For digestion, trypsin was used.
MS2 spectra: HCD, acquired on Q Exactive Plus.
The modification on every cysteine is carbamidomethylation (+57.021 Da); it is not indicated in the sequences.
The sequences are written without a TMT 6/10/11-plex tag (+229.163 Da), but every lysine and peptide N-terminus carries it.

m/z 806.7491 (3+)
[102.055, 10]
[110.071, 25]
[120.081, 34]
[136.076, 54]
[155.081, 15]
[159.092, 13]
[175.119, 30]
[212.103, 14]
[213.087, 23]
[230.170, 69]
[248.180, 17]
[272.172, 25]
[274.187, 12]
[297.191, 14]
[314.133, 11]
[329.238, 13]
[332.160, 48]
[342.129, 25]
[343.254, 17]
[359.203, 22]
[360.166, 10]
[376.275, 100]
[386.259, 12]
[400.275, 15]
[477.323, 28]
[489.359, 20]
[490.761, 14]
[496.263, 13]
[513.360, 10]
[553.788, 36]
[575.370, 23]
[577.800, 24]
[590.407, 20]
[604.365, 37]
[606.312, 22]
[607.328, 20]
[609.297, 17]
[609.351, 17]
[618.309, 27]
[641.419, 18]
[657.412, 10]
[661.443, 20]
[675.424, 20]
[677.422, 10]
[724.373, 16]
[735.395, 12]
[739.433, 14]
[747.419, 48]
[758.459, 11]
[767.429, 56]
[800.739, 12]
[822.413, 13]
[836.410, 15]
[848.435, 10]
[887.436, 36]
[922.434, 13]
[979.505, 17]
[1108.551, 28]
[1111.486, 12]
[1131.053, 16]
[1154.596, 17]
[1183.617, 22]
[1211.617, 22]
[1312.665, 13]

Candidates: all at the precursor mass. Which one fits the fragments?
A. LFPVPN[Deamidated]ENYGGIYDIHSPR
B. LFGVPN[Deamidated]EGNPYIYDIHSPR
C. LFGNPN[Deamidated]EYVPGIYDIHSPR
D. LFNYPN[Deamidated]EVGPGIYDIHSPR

Option D: LFNYPN[Deamidated]EVGPGIYDIHSPR. Looking at matched b and y ions, we get 8 for A, 8 for B, 10 for C and 16 for D.

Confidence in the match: 95%
Assigned peaks:
| m/z | ion |
|---|---|
| 102.06 | immonium E |
| 110.07 | immonium H |
| 120.08 | immonium F |
| 136.08 | immonium Y |
| 175.12 | y1 |
| 212.10 | int GPG |
| 230.17 | cleaved tag |
| 272.17 | y2 |
| 342.13 | int PN[Deamidated]E |
| 343.25 | b1 |
| 359.20 | y3 |
| 496.26 | y4 |
| 577.80 | y10^2 |
| 604.37 | b3 |
| 606.31 | y11^2 |
| 609.35 | y5 |
| 724.37 | y6 |
| 739.43 | a4 |
| 767.43 | b4 |
| 800.74 | precursor-18^3 |
| 887.44 | y7 |
| 979.51 | b6 |
| 1108.55 | b7 |
| 1154.60 | y10 |
| 1211.62 | y11 |